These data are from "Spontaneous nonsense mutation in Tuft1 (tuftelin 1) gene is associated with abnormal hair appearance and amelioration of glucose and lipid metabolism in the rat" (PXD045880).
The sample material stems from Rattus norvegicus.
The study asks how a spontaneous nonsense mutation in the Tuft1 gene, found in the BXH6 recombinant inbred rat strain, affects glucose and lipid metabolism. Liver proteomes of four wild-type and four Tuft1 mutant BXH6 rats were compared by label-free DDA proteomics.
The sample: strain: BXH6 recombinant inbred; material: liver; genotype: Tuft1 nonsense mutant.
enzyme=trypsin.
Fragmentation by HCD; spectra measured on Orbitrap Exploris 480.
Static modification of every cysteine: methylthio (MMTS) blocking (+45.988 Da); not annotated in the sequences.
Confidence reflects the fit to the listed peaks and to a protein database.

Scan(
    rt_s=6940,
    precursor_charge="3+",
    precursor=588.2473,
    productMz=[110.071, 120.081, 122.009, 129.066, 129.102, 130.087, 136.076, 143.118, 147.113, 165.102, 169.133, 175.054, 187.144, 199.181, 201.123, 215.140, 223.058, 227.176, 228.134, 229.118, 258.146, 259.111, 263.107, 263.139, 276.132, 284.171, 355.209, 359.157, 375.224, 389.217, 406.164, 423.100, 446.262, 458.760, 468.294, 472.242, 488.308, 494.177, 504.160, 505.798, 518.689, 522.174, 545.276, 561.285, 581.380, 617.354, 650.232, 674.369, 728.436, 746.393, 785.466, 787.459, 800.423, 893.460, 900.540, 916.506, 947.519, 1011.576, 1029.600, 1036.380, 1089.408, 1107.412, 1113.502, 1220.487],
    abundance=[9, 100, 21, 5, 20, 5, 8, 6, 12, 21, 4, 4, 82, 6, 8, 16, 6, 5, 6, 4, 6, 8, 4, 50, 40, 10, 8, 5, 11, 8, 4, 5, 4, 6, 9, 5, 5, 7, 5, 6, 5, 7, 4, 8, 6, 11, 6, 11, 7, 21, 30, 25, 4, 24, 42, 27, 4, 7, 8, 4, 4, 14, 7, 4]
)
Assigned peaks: 147.113 = y1, 375.224 = y3, 488.308 = y4, 617.354 = y5, 746.393 = y6, 893.460 = y7, 1113.502 = y9, 423.100 = b4, 522.174 = b5, 650.232 = b6, 129.102 = y1-H2O, 130.087 = y1-NH3, 258.146 = y2-H2O, 504.160 = b5-H2O, 223.058 = a2, 494.177 = a5, 406.164 = internal-FEE, 120.081 = imm F
Top hit: TCDGVQCAFEELVEK (high)
Mods: only the fixed ones | Theoretical neutral mass: 1761.7082 Da | Precursor error: +6.7 ppm | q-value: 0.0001 | Precursor neutral mass: 1761.720 Da | Order not fixed by the main ion series: T1-G4, C7-A8, V13-E14